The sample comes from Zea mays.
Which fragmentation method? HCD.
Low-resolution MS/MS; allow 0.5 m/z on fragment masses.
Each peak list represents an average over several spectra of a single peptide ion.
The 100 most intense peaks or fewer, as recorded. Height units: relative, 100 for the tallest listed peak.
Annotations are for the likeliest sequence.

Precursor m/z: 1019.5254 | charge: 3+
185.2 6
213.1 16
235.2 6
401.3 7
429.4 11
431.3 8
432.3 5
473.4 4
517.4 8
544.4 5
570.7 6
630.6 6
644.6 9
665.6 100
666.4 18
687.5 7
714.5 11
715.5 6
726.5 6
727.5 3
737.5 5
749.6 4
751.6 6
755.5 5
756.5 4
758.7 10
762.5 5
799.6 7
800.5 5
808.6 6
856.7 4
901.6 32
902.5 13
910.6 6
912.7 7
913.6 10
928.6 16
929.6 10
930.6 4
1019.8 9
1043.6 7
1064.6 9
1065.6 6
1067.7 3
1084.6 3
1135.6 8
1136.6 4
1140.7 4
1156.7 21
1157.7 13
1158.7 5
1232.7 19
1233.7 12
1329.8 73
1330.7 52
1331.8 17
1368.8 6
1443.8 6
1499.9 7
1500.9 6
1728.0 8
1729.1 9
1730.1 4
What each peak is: y5 (517.4), y9 (901.6), y10 +Y (1064.6), y11 +A (1135.6), y12 +P (1232.7), y13 +P (1329.8), y13^2 (665.6), b7 (762.5), b10 +PSP (1043.6), b11 +I (1156.7), b13 +PD (1368.8), b14^2 +F (758.7), b16 +VL (1728.0), b9-18 (928.6), b14-18^2 (749.6), b9-18 isotope (929.6), y10 isotope (1065.6), y11 isotope (1136.6), b11 isotope (1157.7), y12 isotope (1233.7), y13 isotope (1330.7), b16 isotope (1729.1)
Peptide call: LDPTPHTPSPIPDFVLPPAYPAESPSSVK
Certainty: 90%
Alternative assignments: none in contention
Calculated mass: 3055.5543 Da | Explained intensity: 60% | Bonds covered: 11 of 28